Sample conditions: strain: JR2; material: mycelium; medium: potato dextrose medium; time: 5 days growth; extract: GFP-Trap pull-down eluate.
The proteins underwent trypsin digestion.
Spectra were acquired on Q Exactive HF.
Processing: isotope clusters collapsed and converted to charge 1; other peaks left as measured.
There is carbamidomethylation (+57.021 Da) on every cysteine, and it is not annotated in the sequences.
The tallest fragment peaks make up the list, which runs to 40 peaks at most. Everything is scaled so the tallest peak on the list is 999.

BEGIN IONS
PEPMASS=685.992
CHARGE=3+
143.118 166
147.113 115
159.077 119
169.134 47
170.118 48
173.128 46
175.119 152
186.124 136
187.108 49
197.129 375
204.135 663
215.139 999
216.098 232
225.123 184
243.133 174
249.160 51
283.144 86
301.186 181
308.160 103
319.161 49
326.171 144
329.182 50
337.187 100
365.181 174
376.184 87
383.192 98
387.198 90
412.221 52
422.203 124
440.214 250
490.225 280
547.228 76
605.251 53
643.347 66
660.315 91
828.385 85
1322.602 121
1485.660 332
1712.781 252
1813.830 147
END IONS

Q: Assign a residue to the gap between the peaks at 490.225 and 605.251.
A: The separation is 115.026, consistent with aspartate (D) at residue mass 115.027.

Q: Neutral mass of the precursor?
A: The m/z less the proton mass (1.00728), all multiplied by 3, is 2054.954 Da.

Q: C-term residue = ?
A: Lysine, K.

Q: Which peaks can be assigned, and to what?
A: a2 = 215.139, y2 = 204.135, y13 = 1485.660, y5 = 490.225, y16 = 1712.781, b5-H2O = 440.214, int(TGG) = 216.098, b2-H2O = 225.123, b2 = 243.133, y17 = 1813.830, b3-H2O = 326.171, y2-H2O = 186.124, y12 = 1322.602, int(TG) = 159.077, y1 = 147.113, b4-H2O = 383.192, y4 = 376.184, y15²⁺ = 828.385, y6 = 605.251, int(LTGG) = 329.182, y2-NH3 = 187.108, y3 = 319.161

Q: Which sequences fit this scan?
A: ELTGGIYFGDRIEDNGDGK
Estimated probability: 99%